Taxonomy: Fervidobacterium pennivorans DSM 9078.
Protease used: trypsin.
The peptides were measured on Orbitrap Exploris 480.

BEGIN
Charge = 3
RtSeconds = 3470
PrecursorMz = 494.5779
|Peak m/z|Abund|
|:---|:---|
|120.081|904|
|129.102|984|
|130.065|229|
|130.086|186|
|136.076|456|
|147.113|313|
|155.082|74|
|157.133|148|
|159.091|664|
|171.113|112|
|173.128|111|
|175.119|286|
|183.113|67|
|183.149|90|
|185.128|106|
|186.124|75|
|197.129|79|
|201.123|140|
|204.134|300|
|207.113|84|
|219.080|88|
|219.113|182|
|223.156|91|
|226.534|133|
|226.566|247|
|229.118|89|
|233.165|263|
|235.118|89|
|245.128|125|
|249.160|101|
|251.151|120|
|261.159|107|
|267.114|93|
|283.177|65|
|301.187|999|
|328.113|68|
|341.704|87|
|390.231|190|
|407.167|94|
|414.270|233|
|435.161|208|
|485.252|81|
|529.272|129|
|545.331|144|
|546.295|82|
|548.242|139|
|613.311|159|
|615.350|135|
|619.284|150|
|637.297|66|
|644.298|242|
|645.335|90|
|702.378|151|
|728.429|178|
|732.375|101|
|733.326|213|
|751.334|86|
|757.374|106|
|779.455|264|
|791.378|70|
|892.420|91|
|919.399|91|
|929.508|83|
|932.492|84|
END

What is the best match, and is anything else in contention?
EEGHLANWMIPGK
Est. probability: 99%

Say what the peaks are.
  129.102 y1-H2O
  130.086 y1-NH3
  147.113 y1
  159.091 imm(W)
  186.124 y2-H2O
  204.134 y2
  283.177 y3-H2O
  301.187 y3
  414.270 y4
  435.161 b4-H2O
  485.252 internal LANW
  548.242 b5-H2O
  619.284 b6-H2O
  637.297 b6
  733.326 b7-H2O
  751.334 b7
  919.399 b8-H2O

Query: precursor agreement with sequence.
The calculated m/z equals 494.5784; accordingly, the error equals -1.0 ppm.